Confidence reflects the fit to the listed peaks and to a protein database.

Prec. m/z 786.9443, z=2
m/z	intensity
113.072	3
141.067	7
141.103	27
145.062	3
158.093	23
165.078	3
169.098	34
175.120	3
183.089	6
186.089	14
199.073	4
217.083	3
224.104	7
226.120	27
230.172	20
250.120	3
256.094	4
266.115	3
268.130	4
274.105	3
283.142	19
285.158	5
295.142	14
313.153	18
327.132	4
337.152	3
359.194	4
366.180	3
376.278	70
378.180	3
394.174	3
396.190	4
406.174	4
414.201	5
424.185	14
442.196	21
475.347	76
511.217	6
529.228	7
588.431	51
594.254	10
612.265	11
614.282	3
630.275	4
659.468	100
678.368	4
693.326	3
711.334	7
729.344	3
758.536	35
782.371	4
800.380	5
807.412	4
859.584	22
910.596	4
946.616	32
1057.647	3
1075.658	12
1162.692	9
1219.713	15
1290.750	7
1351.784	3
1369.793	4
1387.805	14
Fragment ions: 376.278 (y1); 475.347 (y2); 588.431 (y3); 659.468 (y4); 758.536 (y5); 859.584 (y6); 946.616 (y7); 1075.658 (y8); 1162.692 (y9); 1219.713 (y10); 1290.750 (y11); 1387.805 (y12); 186.089 (b2); 283.142 (b3); 1057.647 (y8-H2O); 1369.793 (y12-H2O); 266.115 (b3-NH3); 337.152 (b4-NH3); 394.174 (b5-NH3); 158.093 (a2); 141.103 (internal-AP-CO); 145.062 (internal-GS); 169.098 (internal-AP); 199.073 (internal-SE-H2O); 217.083 (internal-SE); 226.120 (internal-PAG); 256.094 (internal-GSE-H2O); 274.105 (internal-GSE); 313.153 (internal-PAGS); 359.194 (internal-STVA); 442.196 (internal-PAGSE); 529.228 (internal-PAGSES); 230.172 (whole tag)
Plausible peptides:
#1 NAPAGSESTVAIVK[TMT6plex], 0.99
Chemical formula: C65[13C]4H118N17[15N]O23
Calculated mass: 1571.8722 Da
Intensity explained: 81%
Bond coverage: 12 of 13
From protein: Phasin (phaP1, Q0KBV4)
Location: 122-135
Protein's organism: Cupriavidus necator
Order taken from the database: N1-A2

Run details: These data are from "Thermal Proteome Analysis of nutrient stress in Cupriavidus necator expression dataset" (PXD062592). Source organism: Cupriavidus necator H16. Conditions of this sample: strain: H16; material: cells. The proteins had been digested by trypsin. Analysis was carried out on Q Exactive. Fragment peaks have been charge-reduced to 1+ wherever their charge could be determined.